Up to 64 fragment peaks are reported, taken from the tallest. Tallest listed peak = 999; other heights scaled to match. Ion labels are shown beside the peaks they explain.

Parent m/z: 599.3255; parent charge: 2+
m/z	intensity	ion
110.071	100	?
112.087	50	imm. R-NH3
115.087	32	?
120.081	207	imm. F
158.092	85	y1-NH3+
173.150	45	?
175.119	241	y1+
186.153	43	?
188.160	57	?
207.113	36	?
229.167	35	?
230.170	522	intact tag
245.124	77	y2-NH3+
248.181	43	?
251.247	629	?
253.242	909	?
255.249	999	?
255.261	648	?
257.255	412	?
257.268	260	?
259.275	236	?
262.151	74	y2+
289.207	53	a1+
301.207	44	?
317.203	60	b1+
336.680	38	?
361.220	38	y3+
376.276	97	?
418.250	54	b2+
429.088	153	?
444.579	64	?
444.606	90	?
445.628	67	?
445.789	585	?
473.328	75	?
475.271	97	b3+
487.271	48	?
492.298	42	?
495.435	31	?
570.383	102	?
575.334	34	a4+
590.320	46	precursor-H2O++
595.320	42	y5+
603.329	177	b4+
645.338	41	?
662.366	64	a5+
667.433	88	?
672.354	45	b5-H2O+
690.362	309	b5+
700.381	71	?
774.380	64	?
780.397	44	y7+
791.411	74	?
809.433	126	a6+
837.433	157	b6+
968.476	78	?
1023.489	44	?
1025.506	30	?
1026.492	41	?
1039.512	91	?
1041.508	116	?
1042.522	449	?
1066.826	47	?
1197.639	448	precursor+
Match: [TMT6plex]-STGQSFVSR (very high)
Formula: C48[13C]4H85N14[15N]O17
Calculated monoisotopic mass: 1196.6352 Da
Precursor error: +1.0 ppm
Explained intensity: 30%
Bonds covered: 8 of 8
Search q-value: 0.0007
Further peaks fit a co-eluting peptide: [TMT6plex]-AADTGEK[TMT6plex]PPPK[TMT6plex], 3+, precursor 600.03. Ions: y1+ (376.28), y2+ (473.33), b3+ (487.27), y3+ (570.38), b5+ (645.34), y4+ (667.43), b6+ (774.38)

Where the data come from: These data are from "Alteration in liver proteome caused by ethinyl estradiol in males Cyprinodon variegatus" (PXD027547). Sample from Cyprinodon variegatus. Sample conditions: run type: fraction series; material: liver; sex: male; TMT mix: 5 ethinyl estradiol 100 ng/L pools and 5 solvent control (DMSO) pools; time: 7 days exposure. Digest: trypsin. The instrument was LTQ Orbitrap Elite.